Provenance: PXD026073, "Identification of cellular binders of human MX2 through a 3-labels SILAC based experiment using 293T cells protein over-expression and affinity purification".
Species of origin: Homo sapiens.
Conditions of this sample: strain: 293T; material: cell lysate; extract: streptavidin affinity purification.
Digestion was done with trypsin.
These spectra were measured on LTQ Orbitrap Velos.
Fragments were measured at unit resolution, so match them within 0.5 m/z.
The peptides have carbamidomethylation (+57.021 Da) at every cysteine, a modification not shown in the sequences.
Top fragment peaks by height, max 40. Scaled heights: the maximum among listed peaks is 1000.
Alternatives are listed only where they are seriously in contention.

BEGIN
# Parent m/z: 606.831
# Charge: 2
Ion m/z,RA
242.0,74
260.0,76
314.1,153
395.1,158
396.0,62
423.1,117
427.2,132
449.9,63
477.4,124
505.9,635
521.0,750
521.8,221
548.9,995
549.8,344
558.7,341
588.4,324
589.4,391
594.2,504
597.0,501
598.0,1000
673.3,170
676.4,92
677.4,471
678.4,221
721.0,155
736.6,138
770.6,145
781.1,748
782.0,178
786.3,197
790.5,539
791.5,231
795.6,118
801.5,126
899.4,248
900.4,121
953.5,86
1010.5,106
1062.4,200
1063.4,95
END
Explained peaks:
- 314.1: y2
- 427.2: y3
- 677.4: y5
- 790.5: y6
- 953.5: y7
- 477.4: y7++
- 1010.5: y8
- 505.9: y8++
- 260.0: b3
- 423.1: b4
- 673.3: b6
- 786.3: b7
- 899.4: b8
- 1062.4: b9
- 242.0: b3-H2O
- 395.1: a4
- 598.0: parent-H2O++
- 678.4: y5 iso1
- 791.5: y6 iso1
- 900.4: b8 iso1
- 1063.4: b9 iso1
Putative peptide: DSGYLHLLYK[Label:2H(4)]
Certainty: 0.99
Mods: a SILAC label on K10
Chemical formula: C57H81[2H]4N13O16
Share of listed intensity explained: 45%
Bonds covered: 8 of 9
From protein: Nuclear pore complex protein Nup214 (NUP214, P35658)
Organism: Homo sapiens
Precursor neutral mass: 1211.647 Da